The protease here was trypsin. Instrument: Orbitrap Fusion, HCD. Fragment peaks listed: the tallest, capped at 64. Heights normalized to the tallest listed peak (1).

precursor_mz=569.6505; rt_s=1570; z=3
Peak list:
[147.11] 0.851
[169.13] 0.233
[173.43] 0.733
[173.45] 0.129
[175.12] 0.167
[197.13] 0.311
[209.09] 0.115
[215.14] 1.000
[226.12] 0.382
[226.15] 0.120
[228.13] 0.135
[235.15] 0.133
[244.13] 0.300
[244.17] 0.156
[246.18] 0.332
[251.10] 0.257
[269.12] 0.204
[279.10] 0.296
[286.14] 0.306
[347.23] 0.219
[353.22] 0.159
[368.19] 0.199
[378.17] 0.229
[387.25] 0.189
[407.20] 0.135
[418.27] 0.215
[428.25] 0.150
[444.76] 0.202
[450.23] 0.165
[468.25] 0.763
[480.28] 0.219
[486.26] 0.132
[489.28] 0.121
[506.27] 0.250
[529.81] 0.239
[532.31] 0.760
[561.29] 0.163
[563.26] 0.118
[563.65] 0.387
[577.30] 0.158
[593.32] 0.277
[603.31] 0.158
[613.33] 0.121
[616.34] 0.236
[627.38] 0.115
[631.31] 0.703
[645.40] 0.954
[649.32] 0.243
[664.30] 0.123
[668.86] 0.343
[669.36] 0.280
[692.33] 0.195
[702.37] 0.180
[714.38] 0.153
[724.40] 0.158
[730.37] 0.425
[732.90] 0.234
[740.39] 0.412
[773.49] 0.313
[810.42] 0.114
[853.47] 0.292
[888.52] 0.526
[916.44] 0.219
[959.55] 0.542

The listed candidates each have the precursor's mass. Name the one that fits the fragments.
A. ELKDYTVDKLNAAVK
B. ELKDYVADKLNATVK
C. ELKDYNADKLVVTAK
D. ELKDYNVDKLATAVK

B
b and y ions that find a matching peak: 8 for A, 17 for B, 7 for C and 8 for D.

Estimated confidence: 0.99
Assigned peaks: a2 at 215.14, y6 at 645.40, y1 at 147.11, b4-H2O at 468.25, y5 at 532.31, b5-H2O at 631.31, y9 at 959.55, y8 at 888.52, b6-H2O at 730.37, precursor-H2O+++ at 563.65, y12++ at 668.86, y2 at 246.18, y7 at 773.49, int(VAD) at 286.14, int(KD) at 244.13, int(DY) at 279.10, int(DY-CO) at 251.10, b5 at 649.32, y10++ at 529.81, y13++ at 732.90, int(DYV) at 378.17, y3 at 347.23, b8-H2O at 916.44, y9++ at 480.28, y4 at 418.27, y8++ at 444.76, y7++ at 387.25, b3-H2O at 353.22, y13-NH3++ at 724.40, int(ADKL) at 428.25, int(KDY) at 407.20, int(LN) at 228.13, b4 at 486.26, y6-H2O at 627.38